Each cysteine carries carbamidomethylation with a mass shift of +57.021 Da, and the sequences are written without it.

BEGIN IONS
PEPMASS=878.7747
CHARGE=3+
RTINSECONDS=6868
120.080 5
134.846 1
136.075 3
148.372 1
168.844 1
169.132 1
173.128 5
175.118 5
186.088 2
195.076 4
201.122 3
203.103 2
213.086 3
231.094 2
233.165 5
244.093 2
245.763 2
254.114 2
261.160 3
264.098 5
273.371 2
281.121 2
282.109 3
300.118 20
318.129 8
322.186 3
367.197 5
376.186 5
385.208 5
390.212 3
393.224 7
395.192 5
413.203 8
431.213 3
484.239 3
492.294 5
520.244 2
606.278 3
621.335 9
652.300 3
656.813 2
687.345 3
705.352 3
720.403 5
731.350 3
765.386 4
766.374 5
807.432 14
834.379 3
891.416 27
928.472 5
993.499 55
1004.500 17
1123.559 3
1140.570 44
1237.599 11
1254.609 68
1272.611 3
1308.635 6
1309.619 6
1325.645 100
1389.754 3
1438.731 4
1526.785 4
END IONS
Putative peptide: FLDLFDKHELDSAVIGEVTDTNR (prob. 99%)
Elemental formula: C116H180N30O40; Explained intensity: 15%; Bonds covered: 10 of 22; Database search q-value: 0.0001; Residues the ladder does not order: F1-L2, L4-D11, S12-A13, G16-E17, T19-D20, T21-N22
Fragment annotation:
mz,ion
120.080,immonium F
175.118,y1
233.165,a2
261.160,b2
376.186,b3
390.212,y3
606.278,y5
687.345,b11++
705.352,y6
766.374,b13++
891.416,y8
1004.500,y9
Probable second peptide in the scan: ETSIANFDASVEVAFR (2+), giving b3 318.129, y2 322.186, y3 393.224, b4 431.213, y4 492.294, y5 621.335, y6 720.403, y7 807.432, y9 993.499, y10 1140.570, y11 1254.609, y12 1325.645, y13 1438.731

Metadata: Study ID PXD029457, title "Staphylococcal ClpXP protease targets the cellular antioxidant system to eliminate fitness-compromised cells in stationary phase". Sample origin: Staphylococcus aureus. Digested with trypsin. What were the spectra measured on? Orbitrap Fusion Lumos.